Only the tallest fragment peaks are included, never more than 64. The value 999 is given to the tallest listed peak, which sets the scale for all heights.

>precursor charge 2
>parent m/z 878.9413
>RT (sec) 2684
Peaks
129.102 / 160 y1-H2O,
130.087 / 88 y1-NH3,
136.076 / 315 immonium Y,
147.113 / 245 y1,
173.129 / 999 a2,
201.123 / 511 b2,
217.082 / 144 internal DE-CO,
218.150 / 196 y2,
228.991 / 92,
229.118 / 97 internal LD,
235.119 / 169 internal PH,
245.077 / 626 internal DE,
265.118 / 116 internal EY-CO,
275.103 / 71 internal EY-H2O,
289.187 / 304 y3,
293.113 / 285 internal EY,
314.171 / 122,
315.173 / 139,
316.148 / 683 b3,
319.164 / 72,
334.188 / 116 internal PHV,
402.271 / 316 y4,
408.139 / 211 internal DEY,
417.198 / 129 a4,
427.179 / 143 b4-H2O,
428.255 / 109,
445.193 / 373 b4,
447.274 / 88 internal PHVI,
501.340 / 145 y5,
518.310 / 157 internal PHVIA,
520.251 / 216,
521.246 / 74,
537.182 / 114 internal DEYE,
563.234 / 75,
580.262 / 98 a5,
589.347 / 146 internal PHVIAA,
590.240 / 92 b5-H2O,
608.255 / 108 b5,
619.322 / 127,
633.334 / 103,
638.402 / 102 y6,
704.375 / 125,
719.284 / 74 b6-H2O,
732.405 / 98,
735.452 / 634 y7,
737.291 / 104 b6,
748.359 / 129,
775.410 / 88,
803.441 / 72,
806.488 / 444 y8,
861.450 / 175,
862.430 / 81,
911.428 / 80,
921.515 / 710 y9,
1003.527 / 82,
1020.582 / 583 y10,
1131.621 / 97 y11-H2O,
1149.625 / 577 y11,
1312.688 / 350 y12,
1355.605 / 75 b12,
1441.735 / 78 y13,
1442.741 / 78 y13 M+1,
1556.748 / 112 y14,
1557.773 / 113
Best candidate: SLDEYEVDAPHVIAAK
Posterior probability: 99%
PTMs: none
Formula: C78H121N19O27
Calculated monoisotopic mass: 1755.8679 Da
Precursor error: +0.1 ppm
Cleavages seen: 14 of 15
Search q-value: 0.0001
Precursor neutral mass: 1755.868 Da
Order not shown by the fragments: S1-L2

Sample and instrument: Recorded for this sample: organism: Metallosphaera javensis; material: whole cells; treatment: none (host monoculture). Proteolytic enzyme: trypsin. How were the spectra acquired? On Orbitrap Exploris 480, using HCD.